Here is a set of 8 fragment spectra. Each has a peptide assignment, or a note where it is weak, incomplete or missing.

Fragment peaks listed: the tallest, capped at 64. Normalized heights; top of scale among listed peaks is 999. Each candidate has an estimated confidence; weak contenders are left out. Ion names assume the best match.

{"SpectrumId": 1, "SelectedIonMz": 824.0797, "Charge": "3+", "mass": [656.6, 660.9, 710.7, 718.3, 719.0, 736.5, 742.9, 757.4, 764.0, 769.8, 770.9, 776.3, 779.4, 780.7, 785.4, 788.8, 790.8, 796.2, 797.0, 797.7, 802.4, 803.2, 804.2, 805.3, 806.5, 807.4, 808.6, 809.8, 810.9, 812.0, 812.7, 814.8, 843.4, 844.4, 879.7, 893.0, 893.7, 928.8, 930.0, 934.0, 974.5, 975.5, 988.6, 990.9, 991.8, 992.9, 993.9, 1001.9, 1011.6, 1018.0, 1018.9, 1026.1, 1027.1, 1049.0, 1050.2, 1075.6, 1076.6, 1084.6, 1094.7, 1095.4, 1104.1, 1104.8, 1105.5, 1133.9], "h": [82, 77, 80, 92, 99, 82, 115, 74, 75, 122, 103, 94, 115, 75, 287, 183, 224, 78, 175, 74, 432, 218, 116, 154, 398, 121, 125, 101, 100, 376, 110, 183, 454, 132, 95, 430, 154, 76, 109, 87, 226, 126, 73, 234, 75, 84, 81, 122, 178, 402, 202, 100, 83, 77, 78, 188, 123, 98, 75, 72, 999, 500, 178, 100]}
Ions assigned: [(1105.5, "y9"), (742.9, "y12(2+) +EHL"), (843.4, "y14(2+) +SI"), (893.0, "y15(2+) +V"), (1018.0, "y17(2+) +SY"), (1104.1, "y19(2+) +GD"), (1026.1, "b18(2+)"), (1094.7, "y19-H2O(2+)")]
Match: DM[Oxidation]GDSYVSIEHLLLGYLQDKR via the M+2 peak
ID confidence: 90%
Other candidates: DM[Oxidation]GDSYVSIEHLLLGYLQ[Deamidated]DKR via the M+1 peak (5%)
PTMs: oxidation on M2; Monoisotopic mass: 2467.2053 Da

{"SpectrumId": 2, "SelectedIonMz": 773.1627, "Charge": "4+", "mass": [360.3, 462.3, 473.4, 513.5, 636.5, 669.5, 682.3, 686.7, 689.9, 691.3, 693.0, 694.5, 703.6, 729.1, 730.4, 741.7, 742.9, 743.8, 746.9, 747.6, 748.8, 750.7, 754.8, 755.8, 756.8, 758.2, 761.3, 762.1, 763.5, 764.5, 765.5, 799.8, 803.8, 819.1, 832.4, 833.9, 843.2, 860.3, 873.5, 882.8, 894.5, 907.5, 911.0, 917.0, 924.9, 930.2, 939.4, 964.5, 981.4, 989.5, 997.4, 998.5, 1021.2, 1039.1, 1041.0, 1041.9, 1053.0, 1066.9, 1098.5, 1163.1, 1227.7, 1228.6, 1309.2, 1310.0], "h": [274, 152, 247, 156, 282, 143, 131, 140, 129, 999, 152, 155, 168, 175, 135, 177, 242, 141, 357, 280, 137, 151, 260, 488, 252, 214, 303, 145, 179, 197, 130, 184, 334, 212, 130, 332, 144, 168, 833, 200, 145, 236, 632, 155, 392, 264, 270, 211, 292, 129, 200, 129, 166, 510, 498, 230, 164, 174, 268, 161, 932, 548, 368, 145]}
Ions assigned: [(360.3, "y3 +GQR"), (473.4, "y4 +L"), (636.5, "y5 +Y"), (894.5, "y7 +EE"), (703.6, "y12(2+)"), (746.9, "y13(2+) +S"), (803.8, "y14(2+) +L"), (860.3, "y15(2+) +I"), (924.9, "y16(2+) +E"), (981.4, "y17(2+) +L"), (742.9, "b13(2+)"), (997.4, "b18(2+)"), (1041.0, "b19(2+) +S"), (1098.5, "b20(2+) +D"), (1163.1, "b21(2+) +E"), (911.0, "b24(3+) +EYL"), (750.7, "b7-NH3")]
Match: KLEAILVM[Oxidation]LTLEILSTHASDEEYLGQR via the M+1 peak
ID confidence: 99%
Other candidates: -
PTMs: oxidation on M8; Monoisotopic mass: 3087.6162 Da

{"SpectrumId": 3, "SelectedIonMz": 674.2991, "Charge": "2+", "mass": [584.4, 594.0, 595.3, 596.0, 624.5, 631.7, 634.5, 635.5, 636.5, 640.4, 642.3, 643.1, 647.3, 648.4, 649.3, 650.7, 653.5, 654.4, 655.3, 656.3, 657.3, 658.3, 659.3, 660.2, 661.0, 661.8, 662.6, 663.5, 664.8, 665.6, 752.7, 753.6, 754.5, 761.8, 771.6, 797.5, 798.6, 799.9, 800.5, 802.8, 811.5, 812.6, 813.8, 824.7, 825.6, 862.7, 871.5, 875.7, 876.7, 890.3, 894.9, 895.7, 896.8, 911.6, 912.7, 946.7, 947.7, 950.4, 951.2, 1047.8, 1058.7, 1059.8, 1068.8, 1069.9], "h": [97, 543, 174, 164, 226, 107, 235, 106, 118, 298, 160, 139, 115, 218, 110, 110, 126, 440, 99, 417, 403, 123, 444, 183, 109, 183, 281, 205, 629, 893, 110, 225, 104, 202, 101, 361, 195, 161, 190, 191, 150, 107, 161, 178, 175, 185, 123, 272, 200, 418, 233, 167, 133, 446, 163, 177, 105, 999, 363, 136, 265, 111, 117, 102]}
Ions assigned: [(624.5, "y5"), (753.6, "y6 +E"), (824.7, "y7 +A"), (911.6, "y8 +S"), (1058.7, "y9 +F"), (871.5, "b8"), (665.6, "p-H2O(2+)"), (754.5, "y6 isotope"), (912.7, "y8 isotope"), (1059.8, "y9 isotope")]
Match: ASMFSAEFQDSK
ID confidence: 60%
Other candidates: anything else (40%)

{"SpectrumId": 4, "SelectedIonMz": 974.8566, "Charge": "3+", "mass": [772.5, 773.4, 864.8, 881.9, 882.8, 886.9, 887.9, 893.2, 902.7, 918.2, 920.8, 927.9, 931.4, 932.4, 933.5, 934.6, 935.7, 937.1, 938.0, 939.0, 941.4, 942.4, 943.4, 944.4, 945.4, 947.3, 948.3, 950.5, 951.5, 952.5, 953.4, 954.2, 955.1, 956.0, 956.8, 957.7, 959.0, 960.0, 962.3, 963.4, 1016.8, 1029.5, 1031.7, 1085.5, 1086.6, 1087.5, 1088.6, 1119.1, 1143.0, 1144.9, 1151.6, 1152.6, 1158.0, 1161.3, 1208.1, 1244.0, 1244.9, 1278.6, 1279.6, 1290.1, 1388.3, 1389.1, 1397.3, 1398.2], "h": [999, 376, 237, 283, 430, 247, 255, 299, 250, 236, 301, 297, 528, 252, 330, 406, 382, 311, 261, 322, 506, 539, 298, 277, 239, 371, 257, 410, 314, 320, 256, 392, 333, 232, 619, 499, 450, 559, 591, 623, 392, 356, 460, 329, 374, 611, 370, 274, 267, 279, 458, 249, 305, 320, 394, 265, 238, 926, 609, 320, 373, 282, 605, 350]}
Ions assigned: [(886.9, "y17(2+)"), (1029.5, "y20(2+) +IAT"), (1087.5, "y21(2+) +D"), (1151.6, "y22(2+) +E"), (1208.1, "y23(2+) +L"), (1290.1, "y24(2+) +Y"), (1397.3, "y26(2+) +SQ"), (1388.3, "b26(2+)")]
Match: KSQYLEDIATLTGGTVVKDEVGLQ[Deamidated]LDK via the M+1 peak
ID confidence: 45%
Other candidates: KSQYLEDIATLTGGTVVKDEVGLQLDK via the M+2 peak (10%); anything else (45%)

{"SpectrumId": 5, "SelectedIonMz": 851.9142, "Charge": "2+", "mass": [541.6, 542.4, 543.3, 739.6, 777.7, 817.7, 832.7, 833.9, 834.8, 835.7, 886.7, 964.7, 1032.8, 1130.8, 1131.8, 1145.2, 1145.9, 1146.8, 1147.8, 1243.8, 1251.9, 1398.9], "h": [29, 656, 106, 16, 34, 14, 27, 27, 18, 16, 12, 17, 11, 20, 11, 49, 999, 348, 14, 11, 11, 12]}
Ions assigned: [(739.6, "y7"), (1130.8, "y10 +DEF"), (817.7, "b8"), (964.7, "b9 +F"), (1251.9, "b12 +SSL"), (1398.9, "b13 +F"), (1131.8, "y10 isotope")]
Match: TASTVIDEFSSLFASQ
ID confidence: 85%
Other candidates: anything else (15%)
PTMs: none; Monoisotopic mass: 1701.8097 Da

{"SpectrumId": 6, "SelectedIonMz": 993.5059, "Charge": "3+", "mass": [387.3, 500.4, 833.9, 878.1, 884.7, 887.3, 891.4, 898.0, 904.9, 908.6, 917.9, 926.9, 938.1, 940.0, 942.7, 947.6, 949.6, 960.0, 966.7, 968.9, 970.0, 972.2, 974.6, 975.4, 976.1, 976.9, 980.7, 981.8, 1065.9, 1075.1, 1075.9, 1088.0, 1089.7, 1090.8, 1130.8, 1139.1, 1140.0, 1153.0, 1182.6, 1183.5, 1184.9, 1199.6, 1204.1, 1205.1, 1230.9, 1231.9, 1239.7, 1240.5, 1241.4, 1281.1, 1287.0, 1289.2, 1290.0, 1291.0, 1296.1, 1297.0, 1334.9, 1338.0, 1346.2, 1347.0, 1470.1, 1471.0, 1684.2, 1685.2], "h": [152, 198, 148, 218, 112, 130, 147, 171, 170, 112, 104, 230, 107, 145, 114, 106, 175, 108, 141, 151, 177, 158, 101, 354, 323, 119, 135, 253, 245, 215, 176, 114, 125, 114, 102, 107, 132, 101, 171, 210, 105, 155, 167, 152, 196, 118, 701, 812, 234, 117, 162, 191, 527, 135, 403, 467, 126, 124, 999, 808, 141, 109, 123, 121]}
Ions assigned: [(387.3, "y3 +PDR"), (500.4, "y4 +L"), (1089.7, "b10"), (1204.1, "b23(2+)"), (1239.7, "b24(2+) +A"), (1296.1, "b25(2+) +L"), (980.7, "y19(2+) or b18-H2O(2+)")]
Match: IFPSSLEEDAPLAVTIFFGAN[Deamidated]DAALPDR via the M+1 peak
ID confidence: 30%
Other candidates: anything else (70%)

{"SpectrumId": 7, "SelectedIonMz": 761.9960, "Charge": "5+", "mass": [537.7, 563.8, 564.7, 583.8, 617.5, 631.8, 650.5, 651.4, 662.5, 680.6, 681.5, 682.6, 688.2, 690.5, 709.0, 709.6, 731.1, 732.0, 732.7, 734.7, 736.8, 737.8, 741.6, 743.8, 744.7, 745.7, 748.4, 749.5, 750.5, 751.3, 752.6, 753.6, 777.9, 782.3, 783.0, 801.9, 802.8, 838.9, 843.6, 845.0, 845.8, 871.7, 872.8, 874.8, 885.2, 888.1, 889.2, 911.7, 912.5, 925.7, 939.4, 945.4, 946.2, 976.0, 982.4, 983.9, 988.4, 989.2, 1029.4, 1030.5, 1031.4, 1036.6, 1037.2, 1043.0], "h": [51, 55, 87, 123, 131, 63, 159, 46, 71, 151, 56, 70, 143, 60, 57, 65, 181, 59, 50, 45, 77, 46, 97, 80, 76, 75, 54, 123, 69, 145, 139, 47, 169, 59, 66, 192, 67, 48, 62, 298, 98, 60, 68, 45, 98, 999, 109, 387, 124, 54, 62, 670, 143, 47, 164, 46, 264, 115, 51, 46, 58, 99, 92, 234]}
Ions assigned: none
Match: not identified

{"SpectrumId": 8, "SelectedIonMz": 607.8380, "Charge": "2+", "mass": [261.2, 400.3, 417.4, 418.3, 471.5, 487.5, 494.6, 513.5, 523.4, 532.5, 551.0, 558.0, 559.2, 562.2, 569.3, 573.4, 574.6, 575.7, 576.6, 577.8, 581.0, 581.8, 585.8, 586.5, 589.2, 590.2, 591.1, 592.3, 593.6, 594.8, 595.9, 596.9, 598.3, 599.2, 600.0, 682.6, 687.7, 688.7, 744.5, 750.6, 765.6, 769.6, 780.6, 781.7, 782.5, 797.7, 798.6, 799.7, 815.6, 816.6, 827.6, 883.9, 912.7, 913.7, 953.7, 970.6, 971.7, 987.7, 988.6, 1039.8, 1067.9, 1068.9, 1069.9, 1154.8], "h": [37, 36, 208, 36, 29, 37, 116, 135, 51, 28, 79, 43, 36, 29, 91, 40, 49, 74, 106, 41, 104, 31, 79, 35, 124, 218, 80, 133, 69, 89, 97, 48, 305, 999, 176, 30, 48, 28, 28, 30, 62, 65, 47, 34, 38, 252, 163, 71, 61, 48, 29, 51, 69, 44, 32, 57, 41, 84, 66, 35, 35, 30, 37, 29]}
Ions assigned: [(417.4, "y3 +NQR"), (532.5, "y4 +D"), (744.5, "y6 +VL"), (815.6, "y7 +A"), (569.3, "b5"), (682.6, "b6 +L"), (797.7, "b7 +D"), (780.6, "b7-NH3"), (598.3, "p-H2O(2+)"), (418.3, "y3 isotope"), (798.6, "b7 isotope")]
Match: RLEAVLDNQR via the M+1 peak
ID confidence: 98%
Other candidates: -
PTMs: none; Monoisotopic mass: 1212.6575 Da

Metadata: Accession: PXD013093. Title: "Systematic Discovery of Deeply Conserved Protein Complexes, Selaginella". Source species: Selaginella moellendorffii. Native extract in Tris/NaCl/NP40 buffer; SEC or triple-column ion exchange (PolyWax, PolyWax, PolyCAT) HPLC fractionation; SP3 or ultrafiltration buffer exchange, reduction/alkylation, trypsin digest, C18 desalting; 75 min data-dependent LC-MS/MS on Orbitrap Fusion/Lumos. The enzyme used for digestion was trypsin. Spectra were acquired on Orbitrap Fusion Lumos. MS2 resolution: low (0.5 m/z tolerance).